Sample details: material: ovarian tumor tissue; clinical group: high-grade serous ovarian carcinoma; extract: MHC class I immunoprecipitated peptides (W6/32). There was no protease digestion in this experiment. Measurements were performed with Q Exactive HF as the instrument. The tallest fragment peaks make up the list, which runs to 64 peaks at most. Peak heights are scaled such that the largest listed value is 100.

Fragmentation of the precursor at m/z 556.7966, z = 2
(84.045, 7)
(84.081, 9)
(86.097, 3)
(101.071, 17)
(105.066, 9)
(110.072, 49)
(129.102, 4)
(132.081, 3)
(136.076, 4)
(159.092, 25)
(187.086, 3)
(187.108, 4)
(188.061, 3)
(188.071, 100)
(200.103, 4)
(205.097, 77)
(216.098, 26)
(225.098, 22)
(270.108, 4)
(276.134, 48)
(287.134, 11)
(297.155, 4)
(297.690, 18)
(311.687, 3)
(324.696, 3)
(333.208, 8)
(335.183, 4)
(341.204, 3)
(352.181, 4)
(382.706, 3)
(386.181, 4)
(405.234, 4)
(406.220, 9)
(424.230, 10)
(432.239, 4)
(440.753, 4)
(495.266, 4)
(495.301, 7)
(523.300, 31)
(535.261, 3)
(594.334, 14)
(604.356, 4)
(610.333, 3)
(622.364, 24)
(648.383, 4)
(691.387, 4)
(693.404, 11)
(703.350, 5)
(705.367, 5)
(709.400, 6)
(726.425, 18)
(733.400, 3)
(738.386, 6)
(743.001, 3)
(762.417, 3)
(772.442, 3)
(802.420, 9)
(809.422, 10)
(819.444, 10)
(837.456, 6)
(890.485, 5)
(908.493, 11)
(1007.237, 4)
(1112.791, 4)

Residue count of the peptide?
Residue count: 10.

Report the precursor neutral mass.
It comes to 1111.579 Da, via (m/z − 1.00728) × 2.

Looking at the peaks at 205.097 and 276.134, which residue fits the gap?
The observed gap, 71.037, agrees with the residue mass of alanine (A), 71.037.

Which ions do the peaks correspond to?
y1 +W at 205.097, y2 +A at 276.134, b2 +HS at 225.098, b4 +KA at 424.230, b5 +V at 523.300, b6 +V at 622.364, b6^2 at 311.687, b7 +S at 709.400, b8 +Q at 837.456, b9 +A at 908.493, y1-18 at 187.086, y3-18 at 386.181, b3-18 at 335.183, b4-18 at 406.220, b6-18 at 604.356, b7-18 at 691.387, b8-18 at 819.444, b9-18 at 890.485, a5 at 495.301, internal-VS at 187.108, internal-QA at 200.103, internal-SQ at 216.098, internal-SQA at 287.134, immonium Q-17 at 84.045, immonium K-17 at 84.081, immonium Q at 101.071, immonium H at 110.072, immonium W at 159.092

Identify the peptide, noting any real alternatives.
HSKAVVSQAW
Probability correct: 99%

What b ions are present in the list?
b2, b4, b5, b6, b7, b8 and b9.

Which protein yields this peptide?
Protein FAM83H (FAM83H, Q6ZRV2), residues 760 to 769.

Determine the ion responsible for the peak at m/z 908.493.
For m/z 908.493, the assignment is b9: the first 9 residues (HSKAVVSQA), charge 1+.

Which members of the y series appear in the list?
y1 and y2.